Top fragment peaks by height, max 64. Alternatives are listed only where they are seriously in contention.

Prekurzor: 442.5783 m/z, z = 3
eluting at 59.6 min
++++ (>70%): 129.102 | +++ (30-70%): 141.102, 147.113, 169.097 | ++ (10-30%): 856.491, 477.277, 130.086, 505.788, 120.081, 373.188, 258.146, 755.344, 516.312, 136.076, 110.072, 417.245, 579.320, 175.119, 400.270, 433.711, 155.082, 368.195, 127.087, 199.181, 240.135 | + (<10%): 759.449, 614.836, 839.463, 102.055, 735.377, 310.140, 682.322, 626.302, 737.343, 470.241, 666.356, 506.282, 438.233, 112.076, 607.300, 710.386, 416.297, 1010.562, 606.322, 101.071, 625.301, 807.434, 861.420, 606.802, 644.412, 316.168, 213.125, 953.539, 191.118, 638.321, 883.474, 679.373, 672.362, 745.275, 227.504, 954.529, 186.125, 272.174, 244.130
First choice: PAFGPPDKVAAQK (almost certain, 99%)
Calculated mass: 1324.7139 Da
Error: -0.7 ppm
Backbone bonds with an ion: 10 of 12
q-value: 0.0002
From protein: Cytochrome c oxidase subunit 13, mitochondrial (COX13, P32799)
Location: 20-32
Protein's organism: Saccharomyces cerevisiae
Marked peaks:
| m/z | ion |
|---|---|
| 147.113 | y1 |
| 417.245 | y4 |
| 516.312 | y5 |
| 644.412 | y6 |
| 759.449 | y7 |
| 856.491 | y8 |
| 953.539 | y9 |
| 477.277 | y9^2 |
| 1010.562 | y10 |
| 505.788 | y10^2 |
| 579.320 | y11^2 |
| 614.836 | y12^2 |
| 169.097 | b2 |
| 316.168 | b3 |
| 373.188 | b4 |
| 470.241 | b5 |
| 682.322 | b7 |
| 129.102 | y1-18 |
| 130.086 | y1-17 |
| 258.146 | y2-17 |
| 839.463 | y8-17 |
| 606.322 | y12-17^2 |
| 141.102 | a2 |
| 127.087 | GP-28 internal |
| 155.082 | GP internal |
| 244.130 | DK internal |
| 310.140 | PPD internal |
| 438.233 | PPDK internal |
| 101.071 | immonium Q |
| 120.081 | immonium F |

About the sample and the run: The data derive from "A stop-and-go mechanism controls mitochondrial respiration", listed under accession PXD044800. Origin (species): Saccharomyces cerevisiae. Sample conditions: material: mitochondria. Digestion was done with trypsin. The instrument in this experiment was Orbitrap Exploris 480.